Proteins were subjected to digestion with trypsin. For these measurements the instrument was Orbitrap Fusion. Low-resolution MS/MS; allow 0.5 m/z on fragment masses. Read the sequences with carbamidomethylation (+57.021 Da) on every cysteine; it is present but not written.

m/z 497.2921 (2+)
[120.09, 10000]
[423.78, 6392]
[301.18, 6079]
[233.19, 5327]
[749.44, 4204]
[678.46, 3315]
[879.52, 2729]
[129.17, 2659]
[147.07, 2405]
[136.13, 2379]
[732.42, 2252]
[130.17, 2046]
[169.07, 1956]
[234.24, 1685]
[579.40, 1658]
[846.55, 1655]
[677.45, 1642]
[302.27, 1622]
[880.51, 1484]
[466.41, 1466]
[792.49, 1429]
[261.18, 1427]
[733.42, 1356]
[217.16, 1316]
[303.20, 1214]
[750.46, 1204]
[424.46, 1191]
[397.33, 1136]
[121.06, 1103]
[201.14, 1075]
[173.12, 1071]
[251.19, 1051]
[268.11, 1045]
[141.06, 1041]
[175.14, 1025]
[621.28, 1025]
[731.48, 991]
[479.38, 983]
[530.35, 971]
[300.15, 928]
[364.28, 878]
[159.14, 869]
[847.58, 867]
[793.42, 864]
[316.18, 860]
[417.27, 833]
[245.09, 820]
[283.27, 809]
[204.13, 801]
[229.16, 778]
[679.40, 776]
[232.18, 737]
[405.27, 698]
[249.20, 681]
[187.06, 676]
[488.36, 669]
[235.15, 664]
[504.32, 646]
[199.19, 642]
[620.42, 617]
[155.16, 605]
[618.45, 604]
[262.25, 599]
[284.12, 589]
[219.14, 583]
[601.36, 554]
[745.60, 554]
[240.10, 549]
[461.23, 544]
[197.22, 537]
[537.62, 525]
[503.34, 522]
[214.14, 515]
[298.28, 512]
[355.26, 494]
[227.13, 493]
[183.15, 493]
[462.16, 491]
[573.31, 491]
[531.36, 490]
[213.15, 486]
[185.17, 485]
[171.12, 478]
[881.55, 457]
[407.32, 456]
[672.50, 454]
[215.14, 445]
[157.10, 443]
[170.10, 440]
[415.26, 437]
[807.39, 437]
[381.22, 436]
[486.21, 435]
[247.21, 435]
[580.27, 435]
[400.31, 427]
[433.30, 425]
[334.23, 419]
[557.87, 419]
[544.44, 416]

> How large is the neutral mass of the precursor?
With 1.00728 as the proton mass, (m/z − 1.00728) × 2 = 992.570 Da.

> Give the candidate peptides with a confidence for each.
- FPAVLYGVK (99%)

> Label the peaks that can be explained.
m/z 147.07: y1
m/z 303.20: y3
m/z 466.41: y4
m/z 579.40: y5
m/z 678.46: y6
m/z 749.44: y7
m/z 846.55: y8
m/z 423.78: y8²⁺
m/z 245.09: b2
m/z 316.18: b3
m/z 415.26: b4
m/z 129.17: y1-H2O
m/z 229.16: y2-NH3
m/z 732.42: y7-NH3
m/z 227.13: b2-H2O
m/z 298.28: b3-H2O
m/z 397.33: b4-H2O
m/z 217.16: a2
m/z 136.13: imm(Y)
m/z 580.27: y5 isotope
m/z 679.40: y6 isotope
m/z 733.42: y7-NH3 isotope
m/z 750.46: y7 isotope

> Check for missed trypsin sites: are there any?
There are none.

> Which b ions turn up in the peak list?
b2, b3 and b4.

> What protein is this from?
Large ribosomal subunit protein bL25 (rplY, P57238), residues 26 to 34.